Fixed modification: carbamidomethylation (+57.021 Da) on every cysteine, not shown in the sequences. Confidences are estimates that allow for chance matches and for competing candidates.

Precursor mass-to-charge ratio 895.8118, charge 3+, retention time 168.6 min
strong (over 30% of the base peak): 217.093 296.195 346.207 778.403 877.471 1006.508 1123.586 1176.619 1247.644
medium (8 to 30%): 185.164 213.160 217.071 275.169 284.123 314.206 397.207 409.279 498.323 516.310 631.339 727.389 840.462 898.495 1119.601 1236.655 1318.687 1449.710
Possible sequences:
1. IVTLAGDGIGPEIMAAGLEVFDAVAQK: high
Chemical formula: C120H197N29O38S | Monoisotopic mass: 2684.4095 Da | Mass error: +1.5 ppm | Share of listed intensity explained: 88% | Cleavages seen: 18 of 26 | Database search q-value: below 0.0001 | Taxon: Streptococcus mutans | Neutral mass: 2684.414 Da | Order not shown by the fragments: I1-V2, L4-A5, G6-G8, G10-E12, A23-V24, Q26-K27
Labelled peaks: {"185.164": "a2", "213.160": "b2", "275.169": "y2", "284.123": "internal-GPE", "296.195": "b3-H2O", "314.206": "b3", "346.207": "y3", "397.207": "internal-IGPE", "409.279": "b4-H2O", "498.323": "b5", "516.310": "y5", "631.339": "y6", "727.389": "b8", "778.403": "y7", "840.462": "b9", "877.471": "y8", "1006.508": "y9", "1119.601": "y10", "1123.586": "b12", "1176.619": "y11", "1236.655": "b13", "1247.644": "y12", "1318.687": "y13", "1449.710": "y14"}

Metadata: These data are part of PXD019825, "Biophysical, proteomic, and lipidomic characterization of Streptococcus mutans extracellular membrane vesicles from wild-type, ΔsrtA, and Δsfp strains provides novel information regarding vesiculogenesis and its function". organism=Streptococcus mutans serotype C. Sample conditions: material: cytoplasmic membrane; medium: Terleckyj defined medium; genotype: srtA deletion. The peptides result from digestion with trypsin. Tandem mass spectra were obtained on Q Exactive HF.